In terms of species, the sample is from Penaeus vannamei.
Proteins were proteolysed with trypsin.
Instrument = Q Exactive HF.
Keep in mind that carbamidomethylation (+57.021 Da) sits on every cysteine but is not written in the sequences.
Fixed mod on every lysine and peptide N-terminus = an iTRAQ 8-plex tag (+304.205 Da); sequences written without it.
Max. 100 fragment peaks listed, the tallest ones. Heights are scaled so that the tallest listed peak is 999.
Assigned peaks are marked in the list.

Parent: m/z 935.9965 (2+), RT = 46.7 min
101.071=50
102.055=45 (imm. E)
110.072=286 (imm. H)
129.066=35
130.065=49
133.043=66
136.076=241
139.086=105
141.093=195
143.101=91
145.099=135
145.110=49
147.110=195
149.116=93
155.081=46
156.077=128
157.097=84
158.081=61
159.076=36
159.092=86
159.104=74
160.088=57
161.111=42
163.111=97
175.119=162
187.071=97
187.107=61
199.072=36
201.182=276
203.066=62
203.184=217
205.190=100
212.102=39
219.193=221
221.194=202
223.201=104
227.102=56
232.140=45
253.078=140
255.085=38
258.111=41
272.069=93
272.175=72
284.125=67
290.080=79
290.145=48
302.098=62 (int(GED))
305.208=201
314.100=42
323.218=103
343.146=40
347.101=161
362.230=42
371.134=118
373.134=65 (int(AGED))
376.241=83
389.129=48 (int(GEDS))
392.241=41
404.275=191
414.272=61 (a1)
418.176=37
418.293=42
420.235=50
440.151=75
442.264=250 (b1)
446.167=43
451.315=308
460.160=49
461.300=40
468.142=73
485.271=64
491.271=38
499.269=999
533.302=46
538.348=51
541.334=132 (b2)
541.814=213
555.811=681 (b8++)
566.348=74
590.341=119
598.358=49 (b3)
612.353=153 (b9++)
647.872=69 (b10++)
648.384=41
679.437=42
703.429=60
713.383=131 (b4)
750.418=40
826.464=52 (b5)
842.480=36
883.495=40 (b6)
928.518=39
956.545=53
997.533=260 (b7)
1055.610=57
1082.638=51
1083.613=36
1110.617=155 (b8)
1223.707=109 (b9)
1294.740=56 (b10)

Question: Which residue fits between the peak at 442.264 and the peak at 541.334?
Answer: The distance between the peaks is 99.070, which fits the residue mass of valine (V), 99.068.

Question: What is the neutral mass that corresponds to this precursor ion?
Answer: That works out to 1869.978 Da: (m/z − 1.00728) × 2.

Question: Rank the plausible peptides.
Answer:
1. HVGDLGNILAGEDSVA [99%]